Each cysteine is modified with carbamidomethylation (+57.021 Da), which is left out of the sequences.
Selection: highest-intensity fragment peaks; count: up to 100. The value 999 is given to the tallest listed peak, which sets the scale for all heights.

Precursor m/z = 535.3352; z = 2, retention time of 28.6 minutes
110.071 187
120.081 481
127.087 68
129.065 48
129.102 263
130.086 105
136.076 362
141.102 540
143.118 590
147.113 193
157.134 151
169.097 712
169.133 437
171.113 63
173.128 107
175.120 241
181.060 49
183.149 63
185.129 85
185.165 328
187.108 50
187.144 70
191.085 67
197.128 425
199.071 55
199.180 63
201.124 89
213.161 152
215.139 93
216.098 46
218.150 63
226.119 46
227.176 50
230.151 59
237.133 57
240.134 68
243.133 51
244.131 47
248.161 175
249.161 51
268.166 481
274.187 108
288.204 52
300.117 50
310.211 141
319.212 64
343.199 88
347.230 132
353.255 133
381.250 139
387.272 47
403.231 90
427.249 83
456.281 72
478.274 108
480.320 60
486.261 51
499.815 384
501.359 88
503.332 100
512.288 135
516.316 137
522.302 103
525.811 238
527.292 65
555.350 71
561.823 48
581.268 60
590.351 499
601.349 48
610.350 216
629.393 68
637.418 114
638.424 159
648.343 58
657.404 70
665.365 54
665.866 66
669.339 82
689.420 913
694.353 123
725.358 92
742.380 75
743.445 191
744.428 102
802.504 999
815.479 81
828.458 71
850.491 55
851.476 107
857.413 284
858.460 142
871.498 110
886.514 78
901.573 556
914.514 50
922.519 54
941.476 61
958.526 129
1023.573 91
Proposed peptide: APVIVSGVVTK
Match confidence: 99%
PTMs: none; Elemental formula: C49H88N12O14; Share of listed intensity explained: 42%; Bond coverage: 8 of 10; Protein match: Death-associated protein (DAP, A0A2U9CW29); Location: 60-70; Protein's organism: Scophthalmus maximus; Residues whose order the peaks leave open: S6-V8
Ion assignments:
147.113	y(1)
248.161	y(2)
347.230	y(3)
590.351	y(6)
689.420	y(7)
802.504	y(8)
901.573	y(9)
499.815	y(10)++
169.097	b(2)
268.166	b(3)
381.250	b(4)
480.320	b(5)
129.102	y(1)-H2O
130.086	y(1)-NH3
230.151	y(2)-H2O
141.102	a(2)
353.255	a(4)
226.119	int(VSG-H2O)
244.131	int(VSG)
310.211	int(PVI)
343.199	int(VSGV)

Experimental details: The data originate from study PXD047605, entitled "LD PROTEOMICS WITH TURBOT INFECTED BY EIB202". Sample from Scophthalmus maximus. Conditions of this sample: material: liver lipid droplets; time: 48 hours post-injection; treatment: PBS injection (control). The proteins underwent trypsin digestion. The instrument was Q Exactive HF, and the fragmentation method was HCD.